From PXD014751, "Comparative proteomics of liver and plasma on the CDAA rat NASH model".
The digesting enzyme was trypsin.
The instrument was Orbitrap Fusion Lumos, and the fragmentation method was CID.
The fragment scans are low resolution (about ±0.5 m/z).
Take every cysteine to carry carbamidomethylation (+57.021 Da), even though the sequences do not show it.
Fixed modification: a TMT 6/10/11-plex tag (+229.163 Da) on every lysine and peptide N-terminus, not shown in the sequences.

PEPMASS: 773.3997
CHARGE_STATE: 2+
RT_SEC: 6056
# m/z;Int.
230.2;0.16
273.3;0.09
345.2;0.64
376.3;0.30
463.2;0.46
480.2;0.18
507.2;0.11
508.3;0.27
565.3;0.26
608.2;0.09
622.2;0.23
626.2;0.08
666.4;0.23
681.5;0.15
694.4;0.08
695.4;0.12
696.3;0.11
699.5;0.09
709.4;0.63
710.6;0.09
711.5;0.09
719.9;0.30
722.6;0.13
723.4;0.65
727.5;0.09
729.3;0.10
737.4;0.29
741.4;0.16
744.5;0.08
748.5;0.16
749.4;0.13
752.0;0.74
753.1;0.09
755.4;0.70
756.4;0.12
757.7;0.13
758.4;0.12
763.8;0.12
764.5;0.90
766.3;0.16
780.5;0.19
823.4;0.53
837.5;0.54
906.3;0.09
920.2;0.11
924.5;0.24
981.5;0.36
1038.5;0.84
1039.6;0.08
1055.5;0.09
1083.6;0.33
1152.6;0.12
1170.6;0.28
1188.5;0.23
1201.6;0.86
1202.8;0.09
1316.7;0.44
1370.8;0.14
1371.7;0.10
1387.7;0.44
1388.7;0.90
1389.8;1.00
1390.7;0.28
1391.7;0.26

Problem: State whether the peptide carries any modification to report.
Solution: The answer is no.

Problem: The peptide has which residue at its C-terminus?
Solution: Lysine, K.

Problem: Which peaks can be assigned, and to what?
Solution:
  345.2 b1
  376.3 y1
  463.2 y2 or y7++
  480.2 a2
  508.3 b2
  565.3 b3
  622.2 b4
  709.4 b5
  723.4 y4
  764.5 prec-H2O++
  766.3 b6
  780.5 y5
  823.4 b7
  837.5 y6
  924.5 y7
  981.5 y8
  1038.5 y9
  1039.6 y9 M+1
  1055.5 a9
  1083.6 b9
  1152.6 b10-H2O
  1170.6 b10
  1201.6 y10
  1202.8 y10 M+1

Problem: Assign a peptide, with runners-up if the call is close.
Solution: DYGGSGGPYSK
Confidence: 99%

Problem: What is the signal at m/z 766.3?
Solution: The ion b6 accounts for m/z 766.3: the first 6 residues (DYGGSG), charge 1+.